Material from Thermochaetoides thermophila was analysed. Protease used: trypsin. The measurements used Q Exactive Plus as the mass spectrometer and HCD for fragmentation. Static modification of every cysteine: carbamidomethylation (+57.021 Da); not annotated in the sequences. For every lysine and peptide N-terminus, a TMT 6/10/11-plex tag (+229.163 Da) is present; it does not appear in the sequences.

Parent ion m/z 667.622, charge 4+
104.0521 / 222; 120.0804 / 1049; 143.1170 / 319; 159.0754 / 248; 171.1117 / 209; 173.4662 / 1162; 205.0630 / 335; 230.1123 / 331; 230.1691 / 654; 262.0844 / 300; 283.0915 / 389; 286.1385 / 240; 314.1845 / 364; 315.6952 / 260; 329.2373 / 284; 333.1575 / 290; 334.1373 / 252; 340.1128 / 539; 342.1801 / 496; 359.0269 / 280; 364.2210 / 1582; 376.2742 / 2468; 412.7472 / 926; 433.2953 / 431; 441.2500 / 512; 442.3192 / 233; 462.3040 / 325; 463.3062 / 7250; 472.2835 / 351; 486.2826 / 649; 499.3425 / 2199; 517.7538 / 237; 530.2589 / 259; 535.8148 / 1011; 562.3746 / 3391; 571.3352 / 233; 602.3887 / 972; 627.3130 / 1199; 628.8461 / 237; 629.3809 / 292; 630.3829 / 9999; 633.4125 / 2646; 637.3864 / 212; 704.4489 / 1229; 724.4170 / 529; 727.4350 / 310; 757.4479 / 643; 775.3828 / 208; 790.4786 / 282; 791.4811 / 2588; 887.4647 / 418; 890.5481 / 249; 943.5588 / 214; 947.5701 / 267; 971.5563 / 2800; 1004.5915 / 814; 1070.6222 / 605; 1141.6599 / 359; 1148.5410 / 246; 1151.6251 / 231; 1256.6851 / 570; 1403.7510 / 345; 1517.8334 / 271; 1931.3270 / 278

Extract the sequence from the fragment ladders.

The precursor, m/z 667.622 with charge state 4+, has neutral mass 2666.459 Da.

Series: y; read from: C-terminus; start: water plus a proton (19.018):
y1 376.2742: +357.2564 = K(+229.16)
y2 463.3062: +87.0320 = S
y3 562.3746: +99.0684 = V
y4 633.4125: +71.0379 = A
y5 704.4489: +71.0364 = A
y6 791.4811: +87.0322 = S
y7 890.5481: +99.0670 = V
y8 947.5701: +57.0220 = G
y9 1004.5915: +57.0214 = G
y10 1151.6251: +147.0336 = M(+15.99)
Taking the last y ion from MH+ leaves 1515.84 = a gap, left open

With a proton (1.007) as the starting point, the b ladder from the N-terminus reads:
b1 329.2373: +328.2300 = V with the terminal +229.16
b2 442.3192: +113.0819 = L/I
b3 499.3425: +57.0233 = G
b4 630.3829: +131.0404 = M
b5 727.4350: +97.0521 = P
b7 971.5563: +244.1213 = a gap (could be F + P, or L/I + M, in either order)
b8 1070.6222: +99.0659 = V
b9 1141.6599: +71.0377 = A
b10 1256.6851: +115.0252 = D
b11 1403.7510: +147.0659 = F

Across the two ladders, b 1403.7510 to the complement of y 1151.6251: 113.10 = L/I

Reading, N- to C-terminus: VLGMP<gap 244.1213>VADFLM(ox)GGVSAAVSK (unresolved stretches are given as masses). L = Leu or Ile.

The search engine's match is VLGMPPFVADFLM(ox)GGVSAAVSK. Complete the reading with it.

The gap of 244.1213 is PF, calculated 244.121.
The whole peptide comes to 2666.458 Da, against 2666.459 measured.

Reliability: 99%
Annotated peaks:
376.2742,y1
463.3062,y2
562.3746,y3
633.4125,y4
704.4489,y5
791.4811,y6
890.5481,y7
947.5701,y8
1004.5915,y9
1151.6251,y10
329.2373,b1
442.3192,b2
499.3425,b3
630.3829,b4
727.4350,b5
971.5563,b7
1070.6222,b8
1141.6599,b9
1256.6851,b10
1403.7510,b11
602.3887,a4
943.5588,a7
143.1170,int LG-CO
159.0754,int SA
171.1117,int LG
205.0630,int M(ox)G
230.1123,int SAA
262.0844,int M(ox)GG
286.1385,int VAD
334.1373,int ADF
342.1801,int PPF
441.2500,int PPFV
530.2589,int PFVAD
627.3130,int PPFVAD
104.0521,imm(M)
120.0804,imm(F)
230.1691,cleaved tag